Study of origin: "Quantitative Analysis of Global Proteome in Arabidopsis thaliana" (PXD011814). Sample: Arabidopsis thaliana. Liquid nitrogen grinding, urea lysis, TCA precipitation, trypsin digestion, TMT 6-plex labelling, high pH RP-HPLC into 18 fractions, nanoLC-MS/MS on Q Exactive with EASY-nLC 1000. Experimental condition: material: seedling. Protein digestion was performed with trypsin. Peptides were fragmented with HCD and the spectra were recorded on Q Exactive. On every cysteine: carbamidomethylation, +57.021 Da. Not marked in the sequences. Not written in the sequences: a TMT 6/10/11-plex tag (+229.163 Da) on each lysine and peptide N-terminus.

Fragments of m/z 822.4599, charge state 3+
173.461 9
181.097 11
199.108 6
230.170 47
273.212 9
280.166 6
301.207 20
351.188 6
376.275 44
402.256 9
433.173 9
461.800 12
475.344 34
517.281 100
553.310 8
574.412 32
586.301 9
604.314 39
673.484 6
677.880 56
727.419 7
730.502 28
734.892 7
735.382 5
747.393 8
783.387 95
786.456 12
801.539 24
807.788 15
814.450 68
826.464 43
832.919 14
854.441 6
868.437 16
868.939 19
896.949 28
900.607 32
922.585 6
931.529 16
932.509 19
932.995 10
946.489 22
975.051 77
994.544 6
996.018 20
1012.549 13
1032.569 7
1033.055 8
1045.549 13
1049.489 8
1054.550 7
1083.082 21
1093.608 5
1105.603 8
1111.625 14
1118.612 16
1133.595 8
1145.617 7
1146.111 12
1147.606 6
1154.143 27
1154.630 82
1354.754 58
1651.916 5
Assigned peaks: 376.275 is y1, 475.344 is y2, 574.412 is y3, 673.484 is y4, 730.502 is y5, 801.539 is y6, 900.607 is y7, 1354.754 is y11, 677.880 is y11++, 727.419 is y12++, 1651.916 is y14, 826.464 is y14++, 931.529 is y16++, 975.051 is y17++, 1032.569 is y18++, 1083.082 is y19++, 301.207 is b1, 402.256 is b2, 517.281 is b3, 604.314 is b4, 814.450 is b6, 1012.549 is b8, 1111.625 is b9, 586.301 is b4-H2O, 994.544 is b8-H2O, 1093.608 is b9-H2O, 273.212 is a1, 786.456 is a6, 181.097 is internal PT-H2O, 199.108 is internal PT, 230.170 is intact tag
Best match: ATDSPLPTVPGYDVAGVVVK and a sodium ion in place of a proton (+21.982 Da), position not fixed by the fragments [fairly confident]
Measured neutral mass: 2464.358 Da